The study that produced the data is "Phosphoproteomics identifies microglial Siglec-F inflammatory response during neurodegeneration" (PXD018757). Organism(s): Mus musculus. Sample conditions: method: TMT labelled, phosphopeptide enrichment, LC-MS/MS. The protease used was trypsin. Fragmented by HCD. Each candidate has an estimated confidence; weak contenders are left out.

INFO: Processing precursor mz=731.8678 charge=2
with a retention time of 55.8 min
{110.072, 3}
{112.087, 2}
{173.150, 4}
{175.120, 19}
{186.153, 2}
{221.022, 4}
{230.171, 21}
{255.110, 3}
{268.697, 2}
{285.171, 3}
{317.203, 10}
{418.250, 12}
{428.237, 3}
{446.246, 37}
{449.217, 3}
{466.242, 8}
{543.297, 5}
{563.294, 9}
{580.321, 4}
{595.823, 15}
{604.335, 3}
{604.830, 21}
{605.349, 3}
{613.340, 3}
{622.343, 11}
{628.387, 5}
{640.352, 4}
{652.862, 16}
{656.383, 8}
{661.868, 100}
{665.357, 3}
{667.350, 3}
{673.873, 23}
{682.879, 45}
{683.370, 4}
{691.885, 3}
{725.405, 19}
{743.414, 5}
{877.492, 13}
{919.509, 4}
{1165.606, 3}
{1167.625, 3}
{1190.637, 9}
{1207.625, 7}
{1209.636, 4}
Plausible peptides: {"[TMT6plex]-SEPIS[Phospho]PPRDR": "99%"}
Calculated monoisotopic mass: 1461.7180 Da
Explained intensity: 48%
Backbone bonds with an ion: 6 of 9
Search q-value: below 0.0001
Organism: Mus musculus
Peaks accounted for:
- 112.09: immonium R-NH3
- 175.12: y1
- 230.17: tag ion
- 317.20: b1
- 418.25: a2
- 428.24: b2-H2O
- 446.25: b2
- 466.24: internal PPRD
- 543.30: b3
- 595.82: b9-H3PO4^2+
- 622.34: y5-H2O
- 628.39: a4
- 640.35: y5
- 656.38: b4
- 682.88: precursor-H3PO4^2+
- 725.41: b5-H3PO4
- 919.51: b7-H3PO4
- 1190.64: b9-H3PO4